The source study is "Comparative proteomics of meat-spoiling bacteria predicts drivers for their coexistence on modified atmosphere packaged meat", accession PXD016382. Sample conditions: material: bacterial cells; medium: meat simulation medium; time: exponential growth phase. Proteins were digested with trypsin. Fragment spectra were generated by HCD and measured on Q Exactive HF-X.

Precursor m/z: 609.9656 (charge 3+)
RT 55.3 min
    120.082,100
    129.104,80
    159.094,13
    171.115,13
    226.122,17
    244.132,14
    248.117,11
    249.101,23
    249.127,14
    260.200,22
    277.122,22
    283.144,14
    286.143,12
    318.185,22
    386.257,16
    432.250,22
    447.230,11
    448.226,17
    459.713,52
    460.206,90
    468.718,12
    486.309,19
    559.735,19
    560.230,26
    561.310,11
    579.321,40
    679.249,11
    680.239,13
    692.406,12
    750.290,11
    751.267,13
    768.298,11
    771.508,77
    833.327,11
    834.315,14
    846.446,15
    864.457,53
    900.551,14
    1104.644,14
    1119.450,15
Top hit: QHGDDSGAT(-18.01)LGDIFGDKL
Match probability: 40%
Fragment annotation: 120.08 = immonium F; 171.12 = internal LG; 244.13 = internal DK; 248.12 = b2-H2O; 249.10 = b2-NH3; 260.20 = y2; 286.14 = internal LGD; 318.19 = internal IFG; 432.25 = y4; 448.23 = internal FGDK; 559.74 = b12-H2O^2; 560.23 = b12-NH3^2; 561.31 = y5-H2O; 579.32 = y5; 679.25 = b7-H2O; 680.24 = b7-NH3; 692.41 = y6; 750.29 = b8-H2O; 751.27 = b8-NH3; 768.30 = b8; 833.33 = b9-H2O; 834.32 = b9-NH3; 846.45 = y8-H2O; 864.46 = y8; 1119.45 = b12-NH3